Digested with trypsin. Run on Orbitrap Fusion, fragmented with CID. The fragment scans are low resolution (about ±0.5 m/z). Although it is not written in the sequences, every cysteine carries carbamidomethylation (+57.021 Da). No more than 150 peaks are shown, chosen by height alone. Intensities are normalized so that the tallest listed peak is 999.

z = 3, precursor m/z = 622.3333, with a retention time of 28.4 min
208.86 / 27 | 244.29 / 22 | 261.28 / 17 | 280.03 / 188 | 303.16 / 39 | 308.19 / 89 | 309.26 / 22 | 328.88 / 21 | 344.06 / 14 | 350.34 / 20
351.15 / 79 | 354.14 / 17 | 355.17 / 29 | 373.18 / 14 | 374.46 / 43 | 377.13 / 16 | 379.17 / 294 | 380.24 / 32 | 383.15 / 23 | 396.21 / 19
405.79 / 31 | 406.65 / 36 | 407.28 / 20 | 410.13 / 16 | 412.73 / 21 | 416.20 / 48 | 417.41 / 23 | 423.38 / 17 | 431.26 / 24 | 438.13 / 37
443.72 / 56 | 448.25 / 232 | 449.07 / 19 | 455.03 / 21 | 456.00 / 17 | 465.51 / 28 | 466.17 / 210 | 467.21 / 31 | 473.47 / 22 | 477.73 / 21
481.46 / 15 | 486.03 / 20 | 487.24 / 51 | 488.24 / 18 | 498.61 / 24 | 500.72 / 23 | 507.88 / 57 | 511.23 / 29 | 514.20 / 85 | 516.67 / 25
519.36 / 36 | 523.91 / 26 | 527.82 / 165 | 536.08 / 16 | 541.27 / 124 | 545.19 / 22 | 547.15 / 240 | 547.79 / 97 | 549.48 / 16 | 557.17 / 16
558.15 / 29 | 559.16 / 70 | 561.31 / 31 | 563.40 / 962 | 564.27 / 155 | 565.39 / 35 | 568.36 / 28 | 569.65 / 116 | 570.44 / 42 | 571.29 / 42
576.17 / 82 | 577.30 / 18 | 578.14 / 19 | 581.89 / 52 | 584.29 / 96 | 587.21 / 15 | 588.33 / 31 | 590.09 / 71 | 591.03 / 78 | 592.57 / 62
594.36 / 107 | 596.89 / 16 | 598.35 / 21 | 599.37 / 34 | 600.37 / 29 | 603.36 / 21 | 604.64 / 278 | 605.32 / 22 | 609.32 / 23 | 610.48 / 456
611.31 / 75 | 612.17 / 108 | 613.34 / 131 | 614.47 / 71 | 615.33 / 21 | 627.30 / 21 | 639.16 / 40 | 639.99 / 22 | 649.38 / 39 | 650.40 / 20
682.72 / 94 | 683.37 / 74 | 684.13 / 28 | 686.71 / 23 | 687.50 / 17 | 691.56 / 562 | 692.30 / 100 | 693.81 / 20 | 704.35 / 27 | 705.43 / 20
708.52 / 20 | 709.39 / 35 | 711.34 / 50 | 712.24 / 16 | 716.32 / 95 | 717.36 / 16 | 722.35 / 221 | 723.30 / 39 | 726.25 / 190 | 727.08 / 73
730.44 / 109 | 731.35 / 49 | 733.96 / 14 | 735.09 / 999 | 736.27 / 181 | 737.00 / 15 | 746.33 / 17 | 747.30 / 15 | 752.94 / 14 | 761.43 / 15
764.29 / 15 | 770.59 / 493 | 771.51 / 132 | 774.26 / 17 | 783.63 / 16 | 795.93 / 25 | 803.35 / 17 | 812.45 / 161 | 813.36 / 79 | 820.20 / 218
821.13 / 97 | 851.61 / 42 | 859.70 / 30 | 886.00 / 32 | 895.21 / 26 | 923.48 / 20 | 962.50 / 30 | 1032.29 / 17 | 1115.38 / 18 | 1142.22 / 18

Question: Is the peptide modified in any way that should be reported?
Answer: No, there is none to report.

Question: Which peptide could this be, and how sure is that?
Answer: EPVASQQPAARDQALQR, probability 99%

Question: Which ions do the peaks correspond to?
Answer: 303.16: y2 +QR; 416.20: y3 +L; 487.24: y4 +A; 730.44: y6 +DQ; 563.40: y10²⁺; 691.56: y12²⁺ +QQ; 735.09: y13²⁺ +S; 770.59: y14²⁺ +A; 514.20: y14³⁺; 820.20: y15²⁺ +V; 547.15: y15³⁺; 612.17: b6; 379.17: b4-H2O; 466.17: b5-H2O; 594.36: b6-H2O; 722.35: b7-H2O; 716.32: b14-H2O²⁺; 584.29: a6; 308.19: b3-H2O or y5²⁺; 380.24: b4-H2O isotope; 467.21: b5-H2O isotope; 488.24: y4 isotope; 731.35: y6 isotope

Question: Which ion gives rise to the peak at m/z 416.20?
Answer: m/z 416.20 corresponds to y3, i.e. the last 3 residues (LQR), charge 1+.

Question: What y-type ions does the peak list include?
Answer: y2, y3, y4, y6, y10, y12, y13, y14 and y15.